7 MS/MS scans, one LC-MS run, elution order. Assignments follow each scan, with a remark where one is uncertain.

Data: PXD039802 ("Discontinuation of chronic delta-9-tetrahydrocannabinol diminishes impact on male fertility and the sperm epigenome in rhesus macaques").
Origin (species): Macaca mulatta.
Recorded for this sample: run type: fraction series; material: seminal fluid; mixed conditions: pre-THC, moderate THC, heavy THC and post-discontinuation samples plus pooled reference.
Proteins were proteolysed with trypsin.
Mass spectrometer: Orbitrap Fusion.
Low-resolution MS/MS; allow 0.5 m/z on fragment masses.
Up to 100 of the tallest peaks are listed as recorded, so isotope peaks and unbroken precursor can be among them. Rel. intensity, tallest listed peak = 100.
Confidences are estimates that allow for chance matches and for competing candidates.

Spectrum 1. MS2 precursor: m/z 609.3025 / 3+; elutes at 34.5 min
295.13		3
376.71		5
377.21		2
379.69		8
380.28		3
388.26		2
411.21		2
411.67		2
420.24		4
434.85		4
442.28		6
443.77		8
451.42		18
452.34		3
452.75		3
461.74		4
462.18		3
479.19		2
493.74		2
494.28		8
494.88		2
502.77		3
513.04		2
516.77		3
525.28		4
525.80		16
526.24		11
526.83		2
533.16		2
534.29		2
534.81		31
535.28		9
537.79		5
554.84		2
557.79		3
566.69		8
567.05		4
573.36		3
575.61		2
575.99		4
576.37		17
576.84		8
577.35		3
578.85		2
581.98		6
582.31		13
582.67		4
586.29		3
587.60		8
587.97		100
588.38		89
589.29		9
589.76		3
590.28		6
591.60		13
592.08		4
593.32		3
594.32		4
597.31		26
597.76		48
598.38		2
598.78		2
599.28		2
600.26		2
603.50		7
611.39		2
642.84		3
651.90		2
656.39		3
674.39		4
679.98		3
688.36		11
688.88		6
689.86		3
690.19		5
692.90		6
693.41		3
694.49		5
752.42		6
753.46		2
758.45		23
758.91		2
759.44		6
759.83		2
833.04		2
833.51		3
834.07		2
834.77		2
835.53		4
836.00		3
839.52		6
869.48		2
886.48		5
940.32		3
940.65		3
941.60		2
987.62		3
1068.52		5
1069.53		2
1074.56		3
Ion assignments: 451.42 [y1 +K[TMTpro]] | 758.45 [y3 +M[Oxidation]C[Carbamidomethyl]] | 379.69 [y3++] | 886.48 [y4 +Q] | 443.77 [y4++] | 987.62 [y5 +T] | 494.28 [y5++] | 1074.56 [y6 +S] | 537.79 [y6++] | 692.90 [y8++ +M[Oxidation]Y] | 442.28 [b1 +[TMTpro]-H] | 752.42 [b3 +M[Oxidation]Y] | 839.52 [b4 +S] | 420.24 [b4++] | 1068.52 [b6 +TQ] | 534.81 [b6++] | 688.36 [b8++ +M[Oxidation]C[Carbamidomethyl]] | 525.80 [b6-H2O++] | 452.34 [y1 M+1] | 753.46 [b3 M+1] | 1069.53 [b6 M+1]
Putative IDs:
  [TMTpro]-HM[Oxidation]YSTQM[Oxidation]C[Carbamidomethyl]K[TMTpro], 0.99
Explained intensity: 24% | Measured neutral mass: 1824.886 Da

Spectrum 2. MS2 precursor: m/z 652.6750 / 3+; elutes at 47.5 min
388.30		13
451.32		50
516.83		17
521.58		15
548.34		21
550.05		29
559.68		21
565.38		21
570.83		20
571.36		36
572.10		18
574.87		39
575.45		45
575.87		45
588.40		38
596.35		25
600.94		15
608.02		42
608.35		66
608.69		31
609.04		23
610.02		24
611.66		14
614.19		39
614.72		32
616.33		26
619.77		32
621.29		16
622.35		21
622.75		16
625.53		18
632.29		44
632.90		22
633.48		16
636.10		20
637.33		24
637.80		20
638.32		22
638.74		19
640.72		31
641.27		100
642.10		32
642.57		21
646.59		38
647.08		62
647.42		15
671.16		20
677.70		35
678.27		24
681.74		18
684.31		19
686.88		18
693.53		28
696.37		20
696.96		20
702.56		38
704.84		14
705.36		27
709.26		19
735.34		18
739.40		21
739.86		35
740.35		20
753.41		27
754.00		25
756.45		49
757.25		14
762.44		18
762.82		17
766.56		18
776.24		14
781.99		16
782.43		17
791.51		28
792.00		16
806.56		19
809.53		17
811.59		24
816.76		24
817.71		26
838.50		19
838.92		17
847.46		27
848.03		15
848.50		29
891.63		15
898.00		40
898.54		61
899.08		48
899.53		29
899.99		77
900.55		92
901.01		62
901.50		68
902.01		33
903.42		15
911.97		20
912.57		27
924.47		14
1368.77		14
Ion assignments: 451.32 [y1 +K[TMTpro]] | 588.40 [y2 +H] | 702.56 [y3 +N] | 516.83 [y6++ +GC[Carbamidomethyl]L] | 600.94 [y8++ +PA] | 596.35 [b2 +[TMTpro]-YQ] | 756.45 [b3 +C[Carbamidomethyl]] | 924.47 [b5 +PA] | 571.36 [b7++ +GC[Carbamidomethyl]] | 1368.77 [b9 +LN] | 753.41 [b10++ +H] | 739.40 [b3-NH3] | 647.08 [prec-H2O+++]
Putative IDs:
  [TMTpro]-YQC[Carbamidomethyl]PAGC[Carbamidomethyl]LNHK[TMTpro], 0.90
Explained intensity: 14% | Measured neutral mass: 1955.003 Da

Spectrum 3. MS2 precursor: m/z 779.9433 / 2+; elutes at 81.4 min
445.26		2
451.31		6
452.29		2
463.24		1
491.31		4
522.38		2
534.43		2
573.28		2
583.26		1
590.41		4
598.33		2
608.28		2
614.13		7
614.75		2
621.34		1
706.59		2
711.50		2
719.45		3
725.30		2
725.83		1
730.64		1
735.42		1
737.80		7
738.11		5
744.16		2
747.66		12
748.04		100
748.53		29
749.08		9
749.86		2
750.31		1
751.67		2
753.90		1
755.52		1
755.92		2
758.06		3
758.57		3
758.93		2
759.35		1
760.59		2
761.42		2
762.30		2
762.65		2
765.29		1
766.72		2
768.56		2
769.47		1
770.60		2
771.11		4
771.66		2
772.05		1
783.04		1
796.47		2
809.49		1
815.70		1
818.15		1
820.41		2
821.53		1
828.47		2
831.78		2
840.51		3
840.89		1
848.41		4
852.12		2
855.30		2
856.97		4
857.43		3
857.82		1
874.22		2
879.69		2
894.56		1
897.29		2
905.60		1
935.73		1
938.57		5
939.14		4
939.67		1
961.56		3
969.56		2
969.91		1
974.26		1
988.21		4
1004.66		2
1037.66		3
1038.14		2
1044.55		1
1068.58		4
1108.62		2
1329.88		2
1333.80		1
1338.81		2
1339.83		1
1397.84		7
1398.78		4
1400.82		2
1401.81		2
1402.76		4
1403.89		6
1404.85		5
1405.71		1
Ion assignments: 451.31 [y1 +K[TMTpro]] | 711.50 [y3 +LM[Oxidation]] | 840.51 [y4 +E] | 969.56 [y5 +E] | 1068.58 [y6 +V] | 491.31 [b1 +[TMTpro]-W] | 590.41 [b2 +V] | 719.45 [b3 +E] | 848.41 [b4 +E] | 961.56 [b5 +L] | 1108.62 [b6 +M[Oxidation]] | 771.11 [prec-H2O++] | 452.29 [y1 M+1]
Putative IDs:
  [TMTpro]-WVEELM[Oxidation]K[TMTpro], 0.90
Explained intensity: 12% | Measured neutral mass: 1557.872 Da

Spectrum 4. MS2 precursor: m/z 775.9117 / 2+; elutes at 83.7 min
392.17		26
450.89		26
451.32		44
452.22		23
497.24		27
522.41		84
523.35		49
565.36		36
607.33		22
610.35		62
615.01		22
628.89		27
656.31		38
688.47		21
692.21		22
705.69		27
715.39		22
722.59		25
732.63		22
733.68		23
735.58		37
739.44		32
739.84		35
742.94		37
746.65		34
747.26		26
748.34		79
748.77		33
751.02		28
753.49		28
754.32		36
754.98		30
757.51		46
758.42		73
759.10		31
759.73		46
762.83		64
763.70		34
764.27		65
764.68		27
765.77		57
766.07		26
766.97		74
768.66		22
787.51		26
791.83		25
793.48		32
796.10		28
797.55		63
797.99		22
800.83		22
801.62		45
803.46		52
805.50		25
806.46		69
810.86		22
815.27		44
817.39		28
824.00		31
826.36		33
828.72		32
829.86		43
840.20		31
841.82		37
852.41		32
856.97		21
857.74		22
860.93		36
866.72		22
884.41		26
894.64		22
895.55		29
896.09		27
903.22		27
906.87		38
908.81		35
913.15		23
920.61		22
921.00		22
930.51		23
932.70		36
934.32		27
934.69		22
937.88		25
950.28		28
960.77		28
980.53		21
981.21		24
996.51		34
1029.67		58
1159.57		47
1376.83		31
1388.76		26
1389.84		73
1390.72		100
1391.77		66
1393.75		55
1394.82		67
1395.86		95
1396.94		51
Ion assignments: 522.41 [y4] | 748.34 [y6 +PE] | 895.55 [y7 +F] | 996.51 [y8 +T] | 1159.57 [y9 +Y] | 392.17 [b1 +[TMTpro]-S] | 656.31 [b3 +YT] | 803.46 [b4 +F] | 1029.67 [b6 +PE] | 1376.83 [b9 +LAY] | 766.97 [prec-H2O++]
Putative IDs:
  [TMTpro]-SYTFPELAYR, 0.90
Explained intensity: 15% | Measured neutral mass: 1549.809 Da

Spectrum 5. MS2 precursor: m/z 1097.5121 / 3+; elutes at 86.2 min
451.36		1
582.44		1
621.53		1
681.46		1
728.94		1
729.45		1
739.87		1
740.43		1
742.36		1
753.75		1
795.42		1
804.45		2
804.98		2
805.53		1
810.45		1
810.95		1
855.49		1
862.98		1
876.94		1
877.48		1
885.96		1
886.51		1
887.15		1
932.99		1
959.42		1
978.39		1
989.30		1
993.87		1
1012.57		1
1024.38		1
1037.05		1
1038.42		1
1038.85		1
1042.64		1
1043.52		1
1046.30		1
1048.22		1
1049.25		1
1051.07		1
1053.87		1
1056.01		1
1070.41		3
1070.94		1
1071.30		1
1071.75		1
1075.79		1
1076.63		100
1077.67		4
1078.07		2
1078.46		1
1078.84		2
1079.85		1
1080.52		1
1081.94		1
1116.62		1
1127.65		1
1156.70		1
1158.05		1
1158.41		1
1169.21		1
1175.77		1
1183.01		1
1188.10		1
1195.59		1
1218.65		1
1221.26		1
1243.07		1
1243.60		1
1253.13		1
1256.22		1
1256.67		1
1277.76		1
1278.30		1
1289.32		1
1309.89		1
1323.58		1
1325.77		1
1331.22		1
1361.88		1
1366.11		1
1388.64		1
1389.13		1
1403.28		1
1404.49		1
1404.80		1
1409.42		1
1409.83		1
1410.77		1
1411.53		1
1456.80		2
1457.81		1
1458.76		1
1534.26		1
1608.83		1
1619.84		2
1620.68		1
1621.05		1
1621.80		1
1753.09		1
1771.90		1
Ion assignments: 1456.80 [y9] | 1076.63 [b7-H2O] | 1077.67 [b7-H2O M+1] | 1457.81 [y9 M+1]
Putative IDs:
  [TMTpro]-DFNPVC[Carbamidomethyl]GTDM[Oxidation]ITYPNEC[Carbamidomethyl]TLC[Carbamidomethyl]MK[TMTpro], 0.60
  something else, 0.40
Measured neutral mass: 3289.514 Da

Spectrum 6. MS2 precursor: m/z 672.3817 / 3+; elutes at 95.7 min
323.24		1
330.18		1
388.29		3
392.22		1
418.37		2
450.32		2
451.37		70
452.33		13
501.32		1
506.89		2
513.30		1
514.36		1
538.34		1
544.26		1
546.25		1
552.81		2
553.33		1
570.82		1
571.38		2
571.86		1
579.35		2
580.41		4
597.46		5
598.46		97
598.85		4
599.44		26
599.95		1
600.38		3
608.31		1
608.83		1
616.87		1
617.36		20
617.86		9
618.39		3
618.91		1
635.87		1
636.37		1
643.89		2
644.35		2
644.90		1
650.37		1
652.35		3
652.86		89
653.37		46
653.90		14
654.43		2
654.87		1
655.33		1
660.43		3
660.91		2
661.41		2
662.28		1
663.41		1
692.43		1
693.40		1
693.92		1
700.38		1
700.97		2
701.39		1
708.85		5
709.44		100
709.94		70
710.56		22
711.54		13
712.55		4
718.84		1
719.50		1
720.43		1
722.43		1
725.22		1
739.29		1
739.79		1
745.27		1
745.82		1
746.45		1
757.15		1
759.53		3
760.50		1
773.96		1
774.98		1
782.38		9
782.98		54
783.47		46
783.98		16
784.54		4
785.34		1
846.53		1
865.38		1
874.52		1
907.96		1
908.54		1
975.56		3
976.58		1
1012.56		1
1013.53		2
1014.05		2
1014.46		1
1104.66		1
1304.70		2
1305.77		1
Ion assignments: 451.37 [y1 +K[TMTpro]] | 598.46 [y2 +F] | 782.38 [y4 +AL] | 759.53 [b4] | 975.56 [b6 +SE] | 552.81 [b7++ +E] | 1304.70 [b9 +EA] | 652.86 [b9++] | 709.44 [b10++ +L] | 782.98 [b11++ +F] | 580.41 [y2-H2O] | 617.36 [b8++ or a3] | 452.33 [y1 M+1] | 760.50 [b4 M+1] | 976.58 [b6 M+1] | 1305.77 [b9 M+1]
Putative IDs:
  [TMTpro]-INLNSEEEALFK[TMTpro], 0.99
Explained intensity: 56% | Measured neutral mass: 2014.123 Da

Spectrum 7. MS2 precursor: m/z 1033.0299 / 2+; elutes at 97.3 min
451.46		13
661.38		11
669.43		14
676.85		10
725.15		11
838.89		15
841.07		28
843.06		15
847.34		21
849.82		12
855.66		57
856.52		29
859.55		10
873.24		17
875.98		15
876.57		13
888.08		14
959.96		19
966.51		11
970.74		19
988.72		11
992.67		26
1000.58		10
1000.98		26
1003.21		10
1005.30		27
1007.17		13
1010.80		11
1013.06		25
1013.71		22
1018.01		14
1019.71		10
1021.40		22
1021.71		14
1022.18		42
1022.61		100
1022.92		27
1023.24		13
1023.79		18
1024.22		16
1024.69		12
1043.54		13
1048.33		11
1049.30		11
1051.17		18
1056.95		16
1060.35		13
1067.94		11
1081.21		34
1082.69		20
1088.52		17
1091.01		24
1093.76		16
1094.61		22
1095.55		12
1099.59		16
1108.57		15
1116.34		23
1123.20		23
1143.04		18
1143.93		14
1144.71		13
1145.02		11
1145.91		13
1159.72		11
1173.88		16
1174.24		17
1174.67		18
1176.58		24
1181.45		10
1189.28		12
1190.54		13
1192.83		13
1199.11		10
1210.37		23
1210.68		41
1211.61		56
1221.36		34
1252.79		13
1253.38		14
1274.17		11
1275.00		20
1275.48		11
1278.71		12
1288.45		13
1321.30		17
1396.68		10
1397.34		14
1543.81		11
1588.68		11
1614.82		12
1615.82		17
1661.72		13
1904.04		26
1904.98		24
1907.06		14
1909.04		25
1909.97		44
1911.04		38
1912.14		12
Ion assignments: 451.46 [y1 +K[TMTpro]] | 669.43 [y3 +FA] | 855.66 [y4 +W] | 970.74 [y5 +D] | 1099.59 [y6 +E] | 1588.68 [y10] | 966.51 [b6] | 1210.68 [b8 +ED] | 1396.68 [b9 +W] | 1543.81 [b10 +F] | 1614.82 [b11 +A] | 1211.61 [y7-NH3] | 1024.22 [prec-H2O++] | 856.52 [y4 M+1]
Putative IDs:
  [TMTpro]-TASSWEEDWFAK[TMTpro], 0.99
Explained intensity: 17% | Measured neutral mass: 2064.045 Da